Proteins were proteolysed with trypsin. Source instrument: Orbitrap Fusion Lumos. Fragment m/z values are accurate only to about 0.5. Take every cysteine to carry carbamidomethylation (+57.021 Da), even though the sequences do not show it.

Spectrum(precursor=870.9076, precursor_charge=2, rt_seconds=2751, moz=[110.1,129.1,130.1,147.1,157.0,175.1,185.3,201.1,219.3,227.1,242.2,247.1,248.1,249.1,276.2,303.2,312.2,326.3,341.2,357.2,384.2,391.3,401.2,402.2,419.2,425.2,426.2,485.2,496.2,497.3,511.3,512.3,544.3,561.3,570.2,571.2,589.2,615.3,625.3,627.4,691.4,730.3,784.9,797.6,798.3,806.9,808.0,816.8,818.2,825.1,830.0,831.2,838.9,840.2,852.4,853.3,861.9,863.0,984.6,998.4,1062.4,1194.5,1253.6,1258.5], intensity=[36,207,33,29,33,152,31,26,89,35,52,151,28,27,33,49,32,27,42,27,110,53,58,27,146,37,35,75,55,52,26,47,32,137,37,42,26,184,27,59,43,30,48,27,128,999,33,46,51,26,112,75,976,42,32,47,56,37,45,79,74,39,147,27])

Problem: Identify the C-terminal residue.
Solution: Residue: arginine (R).

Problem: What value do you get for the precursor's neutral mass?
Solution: (m/z − 1.00728) × 2 = 1739.801 Da.

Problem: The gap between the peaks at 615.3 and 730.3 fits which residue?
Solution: The gap amounts to 115.0; the matching residue is aspartate (D) at residue mass 115.0.

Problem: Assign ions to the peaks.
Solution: y1+ +R at 175.1 | y5+ at 615.3 | y6+ +D at 730.3 | b3+ +RFD at 419.2 | b5+ +AV at 589.2 | y1-H2O+ at 157.0 | y3-NH3+ at 384.2 | y4-NH3+ at 485.2 | b5-H2O+ at 571.2 | a1+ at 129.1 | a2+ at 276.2 | a3+ at 391.3 | a5+ at 561.3 | p-H2O++ at 861.9

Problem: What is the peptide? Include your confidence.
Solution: RFDAVM(ox)AGM(ox)DITPER [firm, 99%]

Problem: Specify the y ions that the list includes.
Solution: y1, y5 and y6.

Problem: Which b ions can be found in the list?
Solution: b3 and b5.

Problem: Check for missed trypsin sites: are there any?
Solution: Cleavage did not occur after R1; the total is 1.